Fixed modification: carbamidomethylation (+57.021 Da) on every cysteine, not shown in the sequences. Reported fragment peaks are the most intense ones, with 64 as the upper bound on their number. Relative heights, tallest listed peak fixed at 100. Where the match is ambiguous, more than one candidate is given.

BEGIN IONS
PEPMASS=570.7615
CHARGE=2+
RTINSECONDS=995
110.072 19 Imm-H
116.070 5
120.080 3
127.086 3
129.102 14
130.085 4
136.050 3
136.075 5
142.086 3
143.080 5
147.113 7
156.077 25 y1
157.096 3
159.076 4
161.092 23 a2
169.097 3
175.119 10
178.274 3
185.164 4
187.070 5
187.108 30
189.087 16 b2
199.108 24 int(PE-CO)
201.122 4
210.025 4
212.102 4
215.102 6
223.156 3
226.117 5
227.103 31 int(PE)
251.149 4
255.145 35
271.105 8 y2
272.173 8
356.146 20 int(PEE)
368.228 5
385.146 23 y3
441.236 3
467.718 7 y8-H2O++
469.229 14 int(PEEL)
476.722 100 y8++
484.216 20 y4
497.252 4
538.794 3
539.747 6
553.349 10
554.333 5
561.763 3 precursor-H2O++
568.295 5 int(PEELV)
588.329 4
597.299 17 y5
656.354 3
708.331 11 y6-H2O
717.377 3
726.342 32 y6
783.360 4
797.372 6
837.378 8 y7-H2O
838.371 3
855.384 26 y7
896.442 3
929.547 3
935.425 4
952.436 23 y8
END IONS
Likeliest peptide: TSPEELVNDH
Match confidence: 99%
Lower-ranked matches: -
Chemical formula: C47H73N13O20; Monoisotopic mass: 1139.5095 Da; Intensity explained: 64%; Cleavages seen: 8 of 9; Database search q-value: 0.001; Observed mass: 1139.508 Da; Termini: one end was not made by the enzyme

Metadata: Material from Homo sapiens was analysed. Sample conditions: material: sperm; extract: acid-extracted protamines, gel bands of protamine 1 and 2. The digest was prepared with trypsin. Recorded on Orbitrap Fusion Lumos.